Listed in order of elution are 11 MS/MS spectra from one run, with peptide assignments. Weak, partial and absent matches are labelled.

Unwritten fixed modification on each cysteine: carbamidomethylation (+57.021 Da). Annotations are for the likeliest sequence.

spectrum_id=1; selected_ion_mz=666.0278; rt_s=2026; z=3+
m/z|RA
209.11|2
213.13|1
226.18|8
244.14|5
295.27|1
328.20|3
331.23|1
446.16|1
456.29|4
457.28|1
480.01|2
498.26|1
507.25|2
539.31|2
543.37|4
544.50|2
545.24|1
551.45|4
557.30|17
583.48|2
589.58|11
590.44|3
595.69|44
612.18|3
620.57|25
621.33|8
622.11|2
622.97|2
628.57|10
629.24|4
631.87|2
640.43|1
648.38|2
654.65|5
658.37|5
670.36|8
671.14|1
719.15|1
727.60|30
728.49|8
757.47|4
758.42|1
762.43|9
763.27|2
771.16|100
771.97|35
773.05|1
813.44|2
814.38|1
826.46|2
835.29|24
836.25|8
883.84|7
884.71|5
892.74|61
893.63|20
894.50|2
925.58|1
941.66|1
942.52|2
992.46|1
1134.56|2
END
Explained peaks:
  328.20 b3
  456.29 b4
  457.28 b4 iso1
  543.37 b5
  557.30 y14^3
  595.69 y15^3
  620.57 y10^2
  628.57 y16^3
  658.37 b6
  670.36 y11^2
  727.60 y12^2
  757.47 b7
  758.42 b7 iso1
  771.16 y13^2
  835.29 y14^2
  892.74 y15^2
Leading candidate: LVDKSDVPALQNCPQRR
How sure: 50%
Lower-ranked matches: IVDKSDVPALQNCPQRR - 50%
The I/L forms fit the peaks equally well.
Precursor neutral mass: 1995.062 Da

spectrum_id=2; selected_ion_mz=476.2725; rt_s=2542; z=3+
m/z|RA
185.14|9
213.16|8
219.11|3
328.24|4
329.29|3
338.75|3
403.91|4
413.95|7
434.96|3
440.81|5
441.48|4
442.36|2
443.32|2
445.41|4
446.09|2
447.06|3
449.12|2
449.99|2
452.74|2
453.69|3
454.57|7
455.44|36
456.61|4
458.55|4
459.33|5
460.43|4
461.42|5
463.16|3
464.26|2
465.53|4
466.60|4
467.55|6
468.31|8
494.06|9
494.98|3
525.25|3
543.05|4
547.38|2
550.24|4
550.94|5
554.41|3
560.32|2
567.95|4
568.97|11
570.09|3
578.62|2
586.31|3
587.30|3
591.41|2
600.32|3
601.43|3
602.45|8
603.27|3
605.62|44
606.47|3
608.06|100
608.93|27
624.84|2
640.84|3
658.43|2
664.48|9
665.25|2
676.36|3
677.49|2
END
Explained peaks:
  185.14 a2
  213.16 b2
  328.24 b3
  494.06 y9^2
  601.43 b5
  608.06 y11^2
  658.43 y6
  664.48 y12^2
Leading candidate: VIDLCAPIGKGQR
How sure: 95%
Lower-ranked matches: -
Calculated mass: 1425.7762 Da | Error: +13.6 ppm | Precursor neutral mass: 1425.796 Da | Order not shown by the fragments: A6-P7, I8-R13

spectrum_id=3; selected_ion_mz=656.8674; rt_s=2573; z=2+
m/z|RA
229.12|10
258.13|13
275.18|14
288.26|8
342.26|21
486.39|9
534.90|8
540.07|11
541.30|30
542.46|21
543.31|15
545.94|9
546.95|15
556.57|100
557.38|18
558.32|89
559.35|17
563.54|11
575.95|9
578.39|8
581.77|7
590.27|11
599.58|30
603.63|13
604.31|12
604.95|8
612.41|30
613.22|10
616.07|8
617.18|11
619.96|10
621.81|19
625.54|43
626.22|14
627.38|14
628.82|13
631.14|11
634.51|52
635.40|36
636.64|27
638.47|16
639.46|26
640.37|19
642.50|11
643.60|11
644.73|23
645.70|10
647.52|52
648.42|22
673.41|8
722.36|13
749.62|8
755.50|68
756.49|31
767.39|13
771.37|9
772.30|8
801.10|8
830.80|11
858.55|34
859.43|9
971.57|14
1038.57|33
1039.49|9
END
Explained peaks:
  229.12 b2
  275.18 y2
  342.26 b3
  486.39 y9^2
  541.30 y5-17
  558.32 y5
  559.35 y5 iso1
  599.58 y11^2
  612.41 a6
  647.52 p-18^2
  673.41 y6
  755.50 b7
  756.49 b7 iso1
  858.55 y8
  859.43 y8 iso1
  971.57 y9
  1038.57 b10
  1039.49 b10 iso1
Leading candidate: DLLLGKDPADQK
How sure: 99%
Lower-ranked matches: -
Calculated mass: 1311.7034 Da | Error: +12.8 ppm | Precursor neutral mass: 1311.720 Da | Order not shown by the fragments: G5-K6, P8-D10, Q11-K12

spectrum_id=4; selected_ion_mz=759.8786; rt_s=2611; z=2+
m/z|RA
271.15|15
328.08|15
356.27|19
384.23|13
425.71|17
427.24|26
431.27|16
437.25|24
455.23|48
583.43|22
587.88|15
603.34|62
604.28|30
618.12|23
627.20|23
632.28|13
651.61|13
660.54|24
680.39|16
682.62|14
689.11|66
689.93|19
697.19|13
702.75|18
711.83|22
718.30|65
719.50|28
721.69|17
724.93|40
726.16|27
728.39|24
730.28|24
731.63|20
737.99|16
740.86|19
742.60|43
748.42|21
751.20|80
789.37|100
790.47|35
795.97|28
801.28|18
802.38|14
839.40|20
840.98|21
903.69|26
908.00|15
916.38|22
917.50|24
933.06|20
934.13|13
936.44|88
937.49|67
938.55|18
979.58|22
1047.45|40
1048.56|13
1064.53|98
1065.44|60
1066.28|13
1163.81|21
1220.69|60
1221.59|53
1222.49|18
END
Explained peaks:
  271.15 a4
  356.27 b5
  427.24 a6
  431.27 y4
  437.25 b6-18
  455.23 b6
  583.43 b7
  603.34 y6
  604.28 y6 iso1
  660.54 y13^2
  689.11 y14^2
  718.30 y7
  730.28 b8
  751.20 p-18^2
  789.37 y8
  790.47 y8 iso1
  916.38 b10
  936.44 y9
  937.49 y9 iso1
  1064.53 y10
  1065.44 y10 iso1
  1220.69 y12
  1221.59 y12 iso1
Leading candidate: AAGVGVQFADGDNAAR
How sure: 99%
Lower-ranked matches: -
Calculated mass: 1517.7223 Da | Error: +13.4 ppm | Precursor neutral mass: 1517.743 Da | Order not shown by the fragments: G11-D12, N13-R16

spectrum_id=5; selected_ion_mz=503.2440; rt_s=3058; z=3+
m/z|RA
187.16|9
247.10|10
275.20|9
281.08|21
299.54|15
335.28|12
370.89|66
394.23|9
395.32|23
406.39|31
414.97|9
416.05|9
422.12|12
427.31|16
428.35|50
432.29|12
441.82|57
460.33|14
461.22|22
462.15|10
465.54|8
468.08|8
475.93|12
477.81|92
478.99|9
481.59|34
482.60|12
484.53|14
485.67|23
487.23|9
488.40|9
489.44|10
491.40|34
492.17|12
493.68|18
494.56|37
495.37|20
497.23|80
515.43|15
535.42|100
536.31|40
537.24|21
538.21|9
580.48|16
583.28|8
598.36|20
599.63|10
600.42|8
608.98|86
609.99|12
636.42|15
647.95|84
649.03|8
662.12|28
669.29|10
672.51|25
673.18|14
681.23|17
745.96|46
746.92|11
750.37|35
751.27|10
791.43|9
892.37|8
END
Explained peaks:
  275.20 y2
  370.89 y6^2
  406.39 y10^3
  428.35 y7^2
  461.22 y3
  477.81 y8^2
  497.23 p-18^3
  535.42 y9^2
  598.36 y4
  608.98 y10^2
  669.29 y5
  681.23 b11^2 or y11-18^2
Leading candidate: QYFDVDAAHWQK
How sure: 99%
Lower-ranked matches: -
Calculated mass: 1506.6892 Da | Error: +13.9 ppm | Precursor neutral mass: 1506.710 Da | Order not shown by the fragments: Q1-Y2, Q11-K12

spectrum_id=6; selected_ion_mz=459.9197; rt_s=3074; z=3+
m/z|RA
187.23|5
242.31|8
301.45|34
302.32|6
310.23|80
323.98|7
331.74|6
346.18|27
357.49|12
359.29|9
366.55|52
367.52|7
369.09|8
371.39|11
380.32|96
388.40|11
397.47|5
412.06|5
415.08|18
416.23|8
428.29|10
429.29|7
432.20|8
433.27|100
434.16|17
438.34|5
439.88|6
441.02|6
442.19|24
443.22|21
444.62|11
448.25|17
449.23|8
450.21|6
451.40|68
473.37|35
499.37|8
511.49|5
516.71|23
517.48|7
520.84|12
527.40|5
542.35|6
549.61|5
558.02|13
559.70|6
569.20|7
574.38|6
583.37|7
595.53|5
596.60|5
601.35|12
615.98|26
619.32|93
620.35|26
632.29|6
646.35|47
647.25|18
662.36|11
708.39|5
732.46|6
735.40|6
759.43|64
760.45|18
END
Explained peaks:
  242.31 b2
  310.23 y5^2
  346.18 y3
  366.55 y6^2
  371.39 b7-18^2
  380.32 b7^2
  428.29 b4
  433.27 y4
  434.16 y4 iso1
  473.37 b8^2
  499.37 b5
  516.71 b9^2
  619.32 y5
  620.35 y5 iso1
  646.35 b6
  647.25 b6 iso1
  732.46 y6
  759.43 b7
  760.45 b7 iso1
Leading candidate: IKADAFLWSNGR
How sure: 99%
Lower-ranked matches: -
Calculated mass: 1376.7201 Da | Error: +12.5 ppm | Precursor neutral mass: 1376.737 Da | Order not shown by the fragments: I1-K2, A3-D4, N10-R12

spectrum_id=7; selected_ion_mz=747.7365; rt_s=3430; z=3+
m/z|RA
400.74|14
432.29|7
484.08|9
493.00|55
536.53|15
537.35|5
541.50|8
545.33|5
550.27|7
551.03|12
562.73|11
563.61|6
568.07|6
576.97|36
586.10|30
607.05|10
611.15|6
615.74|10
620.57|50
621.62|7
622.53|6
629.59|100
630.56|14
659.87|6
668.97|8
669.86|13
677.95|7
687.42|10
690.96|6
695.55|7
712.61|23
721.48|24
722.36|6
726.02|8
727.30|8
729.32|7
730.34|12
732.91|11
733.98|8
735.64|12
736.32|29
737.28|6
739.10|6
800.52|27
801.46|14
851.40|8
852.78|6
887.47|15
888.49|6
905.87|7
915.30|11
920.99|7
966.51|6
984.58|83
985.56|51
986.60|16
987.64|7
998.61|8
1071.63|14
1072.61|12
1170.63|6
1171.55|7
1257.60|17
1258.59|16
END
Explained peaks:
  400.74 y8^2
  432.29 y4
  493.00 y10^2
  536.53 y11^2
  545.33 y5
  550.27 b9^2
  576.97 b10-18^2
  586.10 b10^2
  620.57 b11-18^2
  629.59 b11^2
  677.95 b12^2
  712.61 b13-18^2
  721.48 b13^2
  800.52 y8
  801.46 y8 iso1
  851.40 b7
  887.47 y9
  888.49 y9 iso1
  984.58 y10 or b19^2
  998.61 b8
  1071.63 y11
  1072.61 y11 iso1
  1170.63 b10
  1257.60 b11
  1258.59 b11 iso1
Leading candidate: YASRPYIFTASPSPSAIASVR
How sure: 90%
Lower-ranked matches: -
Calculated mass: 2240.1590 Da | Error: +12.8 ppm | Precursor neutral mass: 2240.188 Da | Order not shown by the fragments: Y1-I7, P14-A16, A18-R21

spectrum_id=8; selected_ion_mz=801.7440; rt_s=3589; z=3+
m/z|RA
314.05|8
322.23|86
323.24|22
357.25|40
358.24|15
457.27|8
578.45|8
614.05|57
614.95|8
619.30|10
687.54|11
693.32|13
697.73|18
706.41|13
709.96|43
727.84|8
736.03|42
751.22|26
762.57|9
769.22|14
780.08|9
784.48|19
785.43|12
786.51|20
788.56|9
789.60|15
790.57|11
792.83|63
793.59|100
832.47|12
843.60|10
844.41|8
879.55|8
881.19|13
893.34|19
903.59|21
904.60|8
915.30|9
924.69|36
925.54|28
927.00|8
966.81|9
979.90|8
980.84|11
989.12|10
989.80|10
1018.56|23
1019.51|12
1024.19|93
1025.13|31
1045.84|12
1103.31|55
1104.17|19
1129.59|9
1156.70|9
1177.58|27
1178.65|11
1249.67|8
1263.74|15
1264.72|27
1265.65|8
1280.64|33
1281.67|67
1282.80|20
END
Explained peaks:
  314.05 b3
  322.23 b6^2
  357.25 y3
  578.45 y10^2
  614.05 y11^2
  619.30 y5
  693.32 b13^2
  736.03 y20^3
  751.22 b14^2
  786.51 b15^2
  788.56 y14^2
  832.47 y7
  843.60 b16^2 or y15-18^2
  881.19 y16^2
  893.34 b17^2
  903.59 y8
  904.60 y8 iso1
  924.69 y17^2
  966.81 b18^2
  979.90 y18-18^2
  989.12 y18^2
  1018.56 y9
  1019.51 y9 iso1
  1024.19 b19^2
  1045.84 y19^2
  1103.31 y20^2
  1177.58 b11
  1178.65 b11 iso1
Leading candidate: VVDLESGKFSDAHDANVFDPLK
How sure: 99%
Lower-ranked matches: -
Calculated mass: 2402.1754 Da | Error: +14.5 ppm | Precursor neutral mass: 2402.210 Da | Order not shown by the fragments: G7-K8, F9-D11, N16-V17, P20-K22

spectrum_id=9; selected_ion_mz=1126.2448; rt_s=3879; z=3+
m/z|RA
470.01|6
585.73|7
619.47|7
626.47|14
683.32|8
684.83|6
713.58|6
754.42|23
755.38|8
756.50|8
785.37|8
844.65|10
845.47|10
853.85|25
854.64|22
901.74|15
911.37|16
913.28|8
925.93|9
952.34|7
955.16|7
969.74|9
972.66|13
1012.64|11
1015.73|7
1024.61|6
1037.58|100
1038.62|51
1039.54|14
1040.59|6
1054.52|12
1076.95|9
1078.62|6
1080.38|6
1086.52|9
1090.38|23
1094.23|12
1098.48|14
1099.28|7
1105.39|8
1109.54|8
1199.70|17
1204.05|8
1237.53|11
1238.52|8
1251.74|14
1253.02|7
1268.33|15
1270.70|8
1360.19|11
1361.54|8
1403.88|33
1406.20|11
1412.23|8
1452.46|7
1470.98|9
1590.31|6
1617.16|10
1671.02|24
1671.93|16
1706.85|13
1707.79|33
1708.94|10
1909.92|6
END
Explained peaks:
  619.47 y12^2
  626.47 y6
  754.42 y7
  844.65 b8
  853.85 y16^2
  911.37 y17^2
  972.66 b10
  1037.58 y10
  1038.62 y10 iso1
  1054.52 y20^2
  1090.38 y21^2
  1237.53 y12
  1238.52 y12 iso1
  1251.74 b13-18
  1360.19 y27^2
  1671.02 b17
  1671.93 b17 iso1
  1706.85 y16
Leading candidate: AQEDKSNAGALIASLSNPWGETVPADKGTTGYK
How sure: 90%
Lower-ranked matches: -
Calculated mass: 3375.6583 Da | Error: +16.1 ppm | Precursor neutral mass: 3375.713 Da | Order not shown by the fragments: A1-S6, N7-A8, G9-A10, S14-S16, P18-E21, T22-V23, P24-D26, G28-K33

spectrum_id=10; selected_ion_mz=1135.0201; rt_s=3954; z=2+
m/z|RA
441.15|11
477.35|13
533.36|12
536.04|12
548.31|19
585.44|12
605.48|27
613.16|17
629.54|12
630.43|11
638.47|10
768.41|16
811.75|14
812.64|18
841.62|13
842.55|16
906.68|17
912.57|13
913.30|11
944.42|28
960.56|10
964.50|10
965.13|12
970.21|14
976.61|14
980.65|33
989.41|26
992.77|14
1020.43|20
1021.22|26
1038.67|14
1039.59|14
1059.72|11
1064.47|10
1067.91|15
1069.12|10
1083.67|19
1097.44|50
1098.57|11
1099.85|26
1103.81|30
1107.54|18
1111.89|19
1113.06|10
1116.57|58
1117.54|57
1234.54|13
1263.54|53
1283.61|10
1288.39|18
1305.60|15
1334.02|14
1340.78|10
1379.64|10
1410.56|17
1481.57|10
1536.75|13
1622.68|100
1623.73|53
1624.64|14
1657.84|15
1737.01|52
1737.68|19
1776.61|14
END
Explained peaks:
  477.35 y5
  533.36 b5
  548.31 y6
  605.48 y7
  768.41 y8
  842.55 b8-17
  989.41 b9-17
  1116.57 y11
  1263.54 y12
  1410.56 y13
  1622.68 y15
  1623.73 y15 iso1
  1737.01 y16
Leading candidate: QLAGYNPDFFSCTYGAGGSTR
How sure: 90%
Lower-ranked matches: -
Calculated mass: 2267.9906 Da | Error: +15.4 ppm | Precursor neutral mass: 2268.026 Da | Order not shown by the fragments: Q1-Y5, P7-D8, S11-T13, G17-R21

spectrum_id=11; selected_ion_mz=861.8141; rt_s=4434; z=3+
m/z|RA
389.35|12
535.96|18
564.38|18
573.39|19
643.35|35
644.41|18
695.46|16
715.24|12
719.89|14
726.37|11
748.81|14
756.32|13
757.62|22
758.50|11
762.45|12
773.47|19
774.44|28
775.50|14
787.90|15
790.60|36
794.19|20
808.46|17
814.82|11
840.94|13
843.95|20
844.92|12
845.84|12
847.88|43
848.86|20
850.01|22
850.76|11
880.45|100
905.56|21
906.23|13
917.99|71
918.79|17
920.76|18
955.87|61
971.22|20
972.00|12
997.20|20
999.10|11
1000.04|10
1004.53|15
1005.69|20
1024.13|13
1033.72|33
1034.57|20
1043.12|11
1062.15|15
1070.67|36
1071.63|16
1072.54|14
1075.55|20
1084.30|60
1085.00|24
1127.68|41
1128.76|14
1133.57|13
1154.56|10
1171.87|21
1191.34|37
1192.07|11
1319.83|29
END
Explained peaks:
  389.35 y3
  535.96 y10^2
  573.39 y5
  757.62 b15^2
  773.47 y7
  906.23 b18^2
  997.20 b20-18^2
  1043.12 y20^2
  1070.67 y10
  1071.63 y10 iso1
  1127.68 y11
  1128.76 y11 iso1
  1154.56 b23^2
  1171.87 y23^2
Leading candidate: LQGEAPKPYAAGSWGPLSSIALITR
How sure: 90%
Lower-ranked matches: -
Calculated mass: 2582.3857 Da | Error: +13.5 ppm | Precursor neutral mass: 2582.420 Da | Order not shown by the fragments: L1-Q2, G3-A5, P6-W14, P16-S18, S19-I20, A21-L22, T24-R25

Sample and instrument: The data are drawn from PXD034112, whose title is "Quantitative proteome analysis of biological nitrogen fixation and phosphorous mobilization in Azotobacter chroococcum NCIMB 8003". Label-free quantitative proteomics of the free-living diazotroph Azotobacter chroococcum grown under nitrogen-fixing (diazotrophic) and/or phosphorus-mobilizing conditions. Cells were sampled at matched growth and consumption rates to compare proteome changes between conditions. The dataset was later reanalysed to test how statistical methods affect functional enrichment. Conditions of this sample: organism: Azotobacter chroococcum; strain: NCIMB 8003; material: cells. Proteins were digested with trypsin. Acquisition details: instrument Orbitrap Fusion, fragmentation CID. MS2 resolution: low (0.5 m/z tolerance).